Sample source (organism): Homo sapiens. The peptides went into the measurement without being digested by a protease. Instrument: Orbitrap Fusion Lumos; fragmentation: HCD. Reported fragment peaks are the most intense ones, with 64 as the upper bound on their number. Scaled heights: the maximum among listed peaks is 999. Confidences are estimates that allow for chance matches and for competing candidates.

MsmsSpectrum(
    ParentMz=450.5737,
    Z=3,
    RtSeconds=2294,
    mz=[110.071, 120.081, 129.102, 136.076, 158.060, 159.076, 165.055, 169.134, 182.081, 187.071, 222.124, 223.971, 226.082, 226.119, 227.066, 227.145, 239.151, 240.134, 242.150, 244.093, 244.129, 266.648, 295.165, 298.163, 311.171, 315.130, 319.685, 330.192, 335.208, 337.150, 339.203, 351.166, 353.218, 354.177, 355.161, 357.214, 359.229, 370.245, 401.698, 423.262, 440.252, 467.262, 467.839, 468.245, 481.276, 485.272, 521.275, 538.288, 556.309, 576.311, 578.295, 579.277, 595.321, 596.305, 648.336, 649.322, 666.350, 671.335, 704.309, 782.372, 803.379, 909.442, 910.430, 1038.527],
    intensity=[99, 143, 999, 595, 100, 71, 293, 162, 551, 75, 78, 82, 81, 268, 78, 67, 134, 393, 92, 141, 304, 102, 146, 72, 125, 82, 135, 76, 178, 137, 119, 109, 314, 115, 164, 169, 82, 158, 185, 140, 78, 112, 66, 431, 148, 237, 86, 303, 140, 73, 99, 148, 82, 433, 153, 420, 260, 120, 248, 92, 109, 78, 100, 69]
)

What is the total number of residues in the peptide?
Peptide length = 11 residues.

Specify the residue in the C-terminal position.
Tyrosine (Y).

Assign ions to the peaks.
182.081: y1, 295.165: y2, 423.262: y3, 538.288: y4, 666.350: y5, 370.245: b3, 648.336: y5-H2O, 649.322: y5-NH3, 239.151: b2-H2O, 240.134: b2-NH3, 120.081: b2-H2O++, 353.218: b3-NH3, 481.276: b4-NH3, 595.321: b5-H2O, 596.305: b5-NH3, 298.163: b5-H2O++, 909.442: b8-H2O, 910.430: b8-NH3, 1038.527: b9-NH3, 576.311: b10-NH3++, 159.076: internal DA-CO, 187.071: internal DA, 242.150: internal IQ, 244.093: internal QD, 244.129: internal DK, 315.130: internal QDA, 357.214: internal DKL, 485.272: internal KIQD, 136.076: imm(Y)

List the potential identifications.
QKIQDAQDKLY [95%]

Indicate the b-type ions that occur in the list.
b3.